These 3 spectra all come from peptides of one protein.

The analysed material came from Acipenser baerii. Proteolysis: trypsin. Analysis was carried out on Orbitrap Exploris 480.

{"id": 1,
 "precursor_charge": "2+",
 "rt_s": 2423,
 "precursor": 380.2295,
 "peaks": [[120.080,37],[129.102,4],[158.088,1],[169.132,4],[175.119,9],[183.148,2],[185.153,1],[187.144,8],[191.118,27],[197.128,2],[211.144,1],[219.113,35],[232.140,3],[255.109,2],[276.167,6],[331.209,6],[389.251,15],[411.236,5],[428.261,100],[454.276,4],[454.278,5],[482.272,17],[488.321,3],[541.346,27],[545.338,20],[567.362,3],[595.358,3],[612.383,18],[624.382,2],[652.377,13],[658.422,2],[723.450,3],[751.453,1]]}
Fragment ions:
175.12 y1 +R
232.14 y2 +G
331.21 y3 +V
428.26 y4 +P
541.35 y5 +L
612.38 y6 +A
219.11 b2 +FA
595.36 y6-NH3
411.24 b4-H2O
191.12 a2
169.13 int. PV-CO
183.15 int. LP-CO
197.13 int. PV
211.14 int. LP
120.08 Imm-F
Candidate sequences:
#1 FALPVGR | 99%

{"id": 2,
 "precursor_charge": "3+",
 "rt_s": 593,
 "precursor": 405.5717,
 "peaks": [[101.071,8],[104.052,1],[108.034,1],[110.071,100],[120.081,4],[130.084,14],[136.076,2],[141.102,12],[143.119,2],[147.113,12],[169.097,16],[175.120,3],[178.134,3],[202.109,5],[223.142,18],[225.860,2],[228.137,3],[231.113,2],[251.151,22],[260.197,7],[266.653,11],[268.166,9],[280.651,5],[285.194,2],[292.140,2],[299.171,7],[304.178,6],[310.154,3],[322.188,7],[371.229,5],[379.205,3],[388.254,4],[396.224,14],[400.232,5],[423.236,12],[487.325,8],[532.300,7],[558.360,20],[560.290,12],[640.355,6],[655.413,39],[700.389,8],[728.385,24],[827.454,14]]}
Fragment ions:
147.11 y1 +K
260.20 y2 +L
388.25 y3 +Q
487.33 y4 +V
558.36 y5 +A
655.41 y6 +P
251.15 b2 +HL
322.19 b3 +A
423.24 b4 +T
560.29 b5 +H
280.65 b5(2+)
728.39 b7 +PA
827.45 b8 +V
130.08 y1-NH3
371.23 y3-NH3
304.18 b3-H2O
532.30 a5
700.39 a7
141.10 int. PA-CO
169.10 int. PA
228.14 int. VQ
268.17 int. PAV
292.14 int. ATH-H2O
299.17 int. AVQ
310.15 int. ATH
396.22 int. PAVQ
101.07 Imm-Q
110.07 Imm-H
Candidate sequences:
#1 HLATHPAVQLK | 99%

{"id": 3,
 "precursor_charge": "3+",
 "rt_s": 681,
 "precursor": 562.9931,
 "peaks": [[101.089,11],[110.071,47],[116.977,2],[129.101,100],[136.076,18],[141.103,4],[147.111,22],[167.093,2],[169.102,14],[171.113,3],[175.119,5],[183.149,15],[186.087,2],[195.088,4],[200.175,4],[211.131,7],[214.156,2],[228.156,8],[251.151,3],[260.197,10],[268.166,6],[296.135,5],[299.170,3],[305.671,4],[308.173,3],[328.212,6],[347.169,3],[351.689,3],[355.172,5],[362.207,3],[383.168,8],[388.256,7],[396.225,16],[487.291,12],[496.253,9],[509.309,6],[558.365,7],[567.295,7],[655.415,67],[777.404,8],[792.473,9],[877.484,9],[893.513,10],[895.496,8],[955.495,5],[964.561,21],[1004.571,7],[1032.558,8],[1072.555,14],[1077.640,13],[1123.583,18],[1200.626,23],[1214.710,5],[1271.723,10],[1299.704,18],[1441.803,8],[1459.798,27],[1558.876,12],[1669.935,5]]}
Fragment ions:
147.11 y1 +K
260.20 y2 +L
388.26 y3 +Q
558.37 y5 +AV
655.42 y6 +P
328.21 y6(2+)
792.47 y7 +H
893.51 y8 +T
964.56 y9 +A
1077.64 y10 +L
1214.71 y11 +H
1271.72 y12 +G
1459.80 y14 +ST
1558.88 y15 +V
305.67 b6(2+)
362.21 b7(2+) +L
895.50 b9 +AT
1032.56 b10 +H
1200.63 b12 +PA
1299.70 b13 +V
129.10 y1-H2O
1441.80 y14-H2O
877.48 b9-H2O
200.18 a2
167.09 int. GH-CO
171.11 int. AV
195.09 int. GH
251.15 int. HL
268.17 int. PAV
296.14 int. TGH
299.17 int. AVQ
308.17 int. GHL
383.17 int. STGH
396.23 int. PAVQ
509.31 int. PAVQL
110.07 Imm-H
Candidate sequences:
#1 KVSTGHLATHPAVQLK | 99%

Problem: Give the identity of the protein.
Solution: Vitellogenin-like (AOXY_G13922, A0AAD8G1Q3, Acipenser oxyrinchus).